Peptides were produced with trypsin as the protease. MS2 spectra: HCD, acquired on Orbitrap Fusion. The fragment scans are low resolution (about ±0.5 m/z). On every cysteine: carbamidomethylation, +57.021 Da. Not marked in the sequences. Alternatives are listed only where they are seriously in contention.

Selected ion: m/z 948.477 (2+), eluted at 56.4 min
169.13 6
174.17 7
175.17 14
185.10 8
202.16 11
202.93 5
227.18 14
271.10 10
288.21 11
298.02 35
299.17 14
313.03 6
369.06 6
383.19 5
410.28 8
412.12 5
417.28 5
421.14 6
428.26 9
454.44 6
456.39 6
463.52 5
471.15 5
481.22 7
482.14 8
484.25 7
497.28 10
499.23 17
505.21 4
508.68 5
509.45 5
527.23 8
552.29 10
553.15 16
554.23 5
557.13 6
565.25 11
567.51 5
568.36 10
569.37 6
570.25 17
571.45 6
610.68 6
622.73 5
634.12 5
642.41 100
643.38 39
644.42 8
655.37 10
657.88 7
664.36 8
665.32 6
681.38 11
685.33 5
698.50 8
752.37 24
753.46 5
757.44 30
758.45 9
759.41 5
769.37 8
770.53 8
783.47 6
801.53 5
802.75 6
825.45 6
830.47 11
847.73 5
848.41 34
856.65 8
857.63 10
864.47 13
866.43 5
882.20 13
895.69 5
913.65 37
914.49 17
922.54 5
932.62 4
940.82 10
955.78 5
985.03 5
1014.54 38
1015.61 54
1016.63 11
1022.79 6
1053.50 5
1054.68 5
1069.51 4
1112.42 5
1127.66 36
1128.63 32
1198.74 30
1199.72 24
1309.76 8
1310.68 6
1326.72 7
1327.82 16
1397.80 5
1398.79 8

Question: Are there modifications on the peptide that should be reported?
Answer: Nope.

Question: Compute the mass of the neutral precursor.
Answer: (m/z − 1.00728) × 2 = 1894.939 Da.

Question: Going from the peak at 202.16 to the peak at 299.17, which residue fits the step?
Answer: They sit 97.01 apart, and that matches proline (P) (residue mass 97.05).

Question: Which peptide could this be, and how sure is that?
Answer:
- NSPEAAQAITGVDPQEIR (prob. 0.99)

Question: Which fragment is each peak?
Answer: a2 = 174.17, y1 = 175.17, b2-NH3 = 185.10, b2 = 202.16, a3 = 271.10, y2 = 288.21, b3 = 299.17, b4-H2O = 410.28, y3 = 417.28, b4 = 428.26, b5-H2O = 481.22, b5-NH3 = 482.14, b5 = 499.23, b6-H2O = 552.29, b6-NH3 = 553.15, b6-NH3 isotope = 554.23, b6 = 570.25, b6 isotope = 571.45, y5 = 642.41, y5 isotope = 643.38, b7-NH3 = 681.38, b7 = 698.50, b8-NH3 = 752.37, b8-NH3 isotope = 753.46, y6 = 757.44, y6 isotope = 758.45, b8 = 769.37, y16^2+ = 848.41, y7 = 856.65, b9-H2O = 864.47, y8 = 913.65, y8 isotope = 914.49, y9 = 1014.54, y10 = 1127.66, y10 isotope = 1128.63, y11 = 1198.74, y11 isotope = 1199.72, y12-NH3 = 1309.76, y12-NH3 isotope = 1310.68, y12 = 1326.72, y13 = 1397.80